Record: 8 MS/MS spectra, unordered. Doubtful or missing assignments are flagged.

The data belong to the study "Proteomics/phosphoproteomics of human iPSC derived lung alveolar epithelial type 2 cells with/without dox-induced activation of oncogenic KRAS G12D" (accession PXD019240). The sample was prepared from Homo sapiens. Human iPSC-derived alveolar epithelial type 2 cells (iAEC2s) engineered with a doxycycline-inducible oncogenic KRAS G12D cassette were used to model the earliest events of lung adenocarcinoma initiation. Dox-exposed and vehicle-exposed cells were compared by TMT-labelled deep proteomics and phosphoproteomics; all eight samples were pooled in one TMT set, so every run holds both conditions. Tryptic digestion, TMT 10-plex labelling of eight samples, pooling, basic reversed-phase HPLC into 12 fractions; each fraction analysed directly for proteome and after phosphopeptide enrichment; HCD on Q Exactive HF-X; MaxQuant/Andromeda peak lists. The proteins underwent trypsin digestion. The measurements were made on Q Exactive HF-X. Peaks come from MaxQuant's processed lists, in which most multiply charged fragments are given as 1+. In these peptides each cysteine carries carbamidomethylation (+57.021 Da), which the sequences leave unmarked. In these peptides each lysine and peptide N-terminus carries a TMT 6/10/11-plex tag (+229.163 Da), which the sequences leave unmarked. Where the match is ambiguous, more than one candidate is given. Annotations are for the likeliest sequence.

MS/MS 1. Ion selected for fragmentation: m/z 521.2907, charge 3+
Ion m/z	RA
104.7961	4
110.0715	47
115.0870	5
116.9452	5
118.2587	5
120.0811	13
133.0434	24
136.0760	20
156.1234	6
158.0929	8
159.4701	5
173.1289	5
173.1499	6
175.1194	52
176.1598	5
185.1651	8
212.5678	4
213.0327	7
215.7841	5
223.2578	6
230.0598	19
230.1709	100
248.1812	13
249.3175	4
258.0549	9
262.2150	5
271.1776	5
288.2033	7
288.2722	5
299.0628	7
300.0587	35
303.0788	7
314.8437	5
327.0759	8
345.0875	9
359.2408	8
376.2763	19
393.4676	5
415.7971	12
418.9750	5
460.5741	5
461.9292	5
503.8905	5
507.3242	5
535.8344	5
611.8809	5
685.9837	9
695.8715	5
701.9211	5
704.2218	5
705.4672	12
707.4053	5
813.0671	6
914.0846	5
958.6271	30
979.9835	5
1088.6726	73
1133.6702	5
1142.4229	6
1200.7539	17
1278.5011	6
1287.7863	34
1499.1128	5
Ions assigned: -
Assignment: unidentified

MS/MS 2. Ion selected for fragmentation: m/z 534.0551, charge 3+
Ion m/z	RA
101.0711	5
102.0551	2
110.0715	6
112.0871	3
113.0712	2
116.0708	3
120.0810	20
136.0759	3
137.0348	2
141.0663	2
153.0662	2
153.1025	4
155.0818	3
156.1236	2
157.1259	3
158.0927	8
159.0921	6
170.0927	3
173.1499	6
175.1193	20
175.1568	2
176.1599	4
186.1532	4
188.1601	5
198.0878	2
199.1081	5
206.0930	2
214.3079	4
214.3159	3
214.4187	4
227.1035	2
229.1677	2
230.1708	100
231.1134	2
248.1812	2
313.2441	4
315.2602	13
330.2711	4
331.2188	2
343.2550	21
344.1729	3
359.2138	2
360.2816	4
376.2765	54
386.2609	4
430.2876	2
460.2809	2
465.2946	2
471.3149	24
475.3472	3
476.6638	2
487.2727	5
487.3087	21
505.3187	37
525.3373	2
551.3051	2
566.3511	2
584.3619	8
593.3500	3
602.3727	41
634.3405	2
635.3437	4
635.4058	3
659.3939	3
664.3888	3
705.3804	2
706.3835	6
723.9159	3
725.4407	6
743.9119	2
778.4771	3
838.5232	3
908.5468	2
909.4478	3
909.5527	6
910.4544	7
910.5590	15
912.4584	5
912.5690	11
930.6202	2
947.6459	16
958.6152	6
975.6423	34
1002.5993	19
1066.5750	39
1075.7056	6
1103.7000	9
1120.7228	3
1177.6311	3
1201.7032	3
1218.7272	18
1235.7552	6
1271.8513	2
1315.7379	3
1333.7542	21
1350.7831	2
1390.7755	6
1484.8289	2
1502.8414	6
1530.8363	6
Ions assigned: -
Assignment: no reliable match

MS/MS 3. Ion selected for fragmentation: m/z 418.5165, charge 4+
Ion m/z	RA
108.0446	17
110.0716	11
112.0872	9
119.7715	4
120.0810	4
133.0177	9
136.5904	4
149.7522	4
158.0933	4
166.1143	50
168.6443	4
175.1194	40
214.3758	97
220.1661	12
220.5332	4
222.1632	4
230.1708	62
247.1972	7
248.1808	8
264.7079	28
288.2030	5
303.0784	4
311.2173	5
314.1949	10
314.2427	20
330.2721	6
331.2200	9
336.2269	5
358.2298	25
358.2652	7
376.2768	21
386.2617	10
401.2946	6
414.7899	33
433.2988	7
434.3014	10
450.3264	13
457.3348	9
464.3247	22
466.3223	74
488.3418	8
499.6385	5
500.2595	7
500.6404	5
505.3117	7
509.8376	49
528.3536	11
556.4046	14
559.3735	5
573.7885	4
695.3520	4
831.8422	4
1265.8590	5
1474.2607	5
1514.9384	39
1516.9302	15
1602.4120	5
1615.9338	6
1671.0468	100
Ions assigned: y1 +R 175.1194; y2 +R 331.2200; y2 2+ 166.1143; b1 +Q 358.2298; b3 2+ +LK 414.7899; b4 2+ +V 464.3247; b5 2+ +Q 528.3536; y1-NH3 158.0933; y2-NH3 314.1949; y4-NH3 500.2595; precursor 1671.0468; imm. R-NH3 112.0872; tag ion 230.1708
Assignment: QLKVQVADRR
ID confidence: very likely, 95%
Lower-ranked matches: none found

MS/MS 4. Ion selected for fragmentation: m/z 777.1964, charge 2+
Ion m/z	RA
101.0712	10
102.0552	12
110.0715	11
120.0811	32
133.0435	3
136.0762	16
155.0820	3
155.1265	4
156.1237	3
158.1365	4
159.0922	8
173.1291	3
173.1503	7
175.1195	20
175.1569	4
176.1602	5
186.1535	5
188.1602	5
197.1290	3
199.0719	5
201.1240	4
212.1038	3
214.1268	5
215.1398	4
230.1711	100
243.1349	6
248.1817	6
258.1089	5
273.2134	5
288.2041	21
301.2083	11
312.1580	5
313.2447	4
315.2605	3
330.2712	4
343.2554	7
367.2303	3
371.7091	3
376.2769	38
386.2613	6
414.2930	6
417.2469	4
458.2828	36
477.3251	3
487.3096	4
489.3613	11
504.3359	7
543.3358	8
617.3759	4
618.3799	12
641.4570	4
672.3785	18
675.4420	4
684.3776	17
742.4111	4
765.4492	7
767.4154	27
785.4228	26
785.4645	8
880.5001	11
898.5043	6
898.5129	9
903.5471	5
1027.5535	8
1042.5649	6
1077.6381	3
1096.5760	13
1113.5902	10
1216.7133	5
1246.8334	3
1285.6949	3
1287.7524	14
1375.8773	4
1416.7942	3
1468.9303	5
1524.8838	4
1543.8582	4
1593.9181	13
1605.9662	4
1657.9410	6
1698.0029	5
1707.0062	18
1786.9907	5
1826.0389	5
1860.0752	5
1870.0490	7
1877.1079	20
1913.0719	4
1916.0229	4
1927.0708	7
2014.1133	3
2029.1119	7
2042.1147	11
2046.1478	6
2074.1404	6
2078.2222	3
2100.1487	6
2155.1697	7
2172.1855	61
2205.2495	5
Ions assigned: -
Assignment: no reliable match

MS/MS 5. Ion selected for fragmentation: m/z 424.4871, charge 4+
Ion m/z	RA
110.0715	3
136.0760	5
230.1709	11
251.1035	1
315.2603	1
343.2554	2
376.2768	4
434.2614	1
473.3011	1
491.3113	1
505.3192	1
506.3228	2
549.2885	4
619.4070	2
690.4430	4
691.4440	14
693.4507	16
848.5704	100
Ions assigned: -
Assignment: no peptide assigned

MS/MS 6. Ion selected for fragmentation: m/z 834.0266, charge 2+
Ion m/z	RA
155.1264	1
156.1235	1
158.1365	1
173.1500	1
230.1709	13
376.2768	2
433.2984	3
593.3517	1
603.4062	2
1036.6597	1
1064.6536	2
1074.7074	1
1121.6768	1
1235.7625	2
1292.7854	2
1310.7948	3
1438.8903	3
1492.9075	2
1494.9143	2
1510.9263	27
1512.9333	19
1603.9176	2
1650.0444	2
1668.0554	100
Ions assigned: y1 +K 376.2768; y3 +NL 603.4062; b6 1064.6536; a6 1036.6597; tag ion 230.1709
Assignment: AFTTKGNLK
ID confidence: toss-up, 40%
Lower-ranked matches: anything else - toss-up, 60%

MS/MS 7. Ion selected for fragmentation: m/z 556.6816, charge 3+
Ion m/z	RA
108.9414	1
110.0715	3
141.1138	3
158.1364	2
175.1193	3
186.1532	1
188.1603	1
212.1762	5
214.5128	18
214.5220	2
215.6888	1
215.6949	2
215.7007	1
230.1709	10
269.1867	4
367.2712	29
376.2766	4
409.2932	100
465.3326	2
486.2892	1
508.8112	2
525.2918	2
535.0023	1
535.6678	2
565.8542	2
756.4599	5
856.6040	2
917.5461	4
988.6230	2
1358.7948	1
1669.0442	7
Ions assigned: y1 +K 376.2766; b4 917.5461; b5 2+ +V 508.8112; tag ion 230.1709
Assignment: SKENVLYK
ID confidence: likely, 70%
Lower-ranked matches: anything else - long shot, 30%

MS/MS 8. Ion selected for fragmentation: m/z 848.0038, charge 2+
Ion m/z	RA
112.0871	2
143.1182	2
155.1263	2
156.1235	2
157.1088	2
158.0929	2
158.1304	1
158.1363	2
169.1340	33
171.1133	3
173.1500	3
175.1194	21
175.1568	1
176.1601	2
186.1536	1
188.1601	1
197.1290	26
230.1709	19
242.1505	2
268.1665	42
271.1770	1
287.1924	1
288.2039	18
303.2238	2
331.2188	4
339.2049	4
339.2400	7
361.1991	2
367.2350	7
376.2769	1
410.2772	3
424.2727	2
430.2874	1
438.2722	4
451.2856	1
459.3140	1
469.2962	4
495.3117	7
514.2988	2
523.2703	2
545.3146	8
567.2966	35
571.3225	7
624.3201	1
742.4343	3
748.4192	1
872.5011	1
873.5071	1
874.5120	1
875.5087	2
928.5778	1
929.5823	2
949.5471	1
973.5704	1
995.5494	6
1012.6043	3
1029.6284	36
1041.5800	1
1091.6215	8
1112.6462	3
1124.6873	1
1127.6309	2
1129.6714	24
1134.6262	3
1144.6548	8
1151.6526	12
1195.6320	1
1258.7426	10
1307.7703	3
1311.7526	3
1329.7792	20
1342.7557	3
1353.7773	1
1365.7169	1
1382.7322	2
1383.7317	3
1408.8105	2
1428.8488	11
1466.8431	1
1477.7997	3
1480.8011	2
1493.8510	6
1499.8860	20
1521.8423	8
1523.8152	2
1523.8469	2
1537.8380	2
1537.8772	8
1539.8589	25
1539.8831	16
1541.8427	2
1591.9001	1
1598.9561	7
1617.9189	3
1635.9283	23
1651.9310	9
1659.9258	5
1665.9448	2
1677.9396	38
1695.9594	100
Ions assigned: -
Assignment: unknown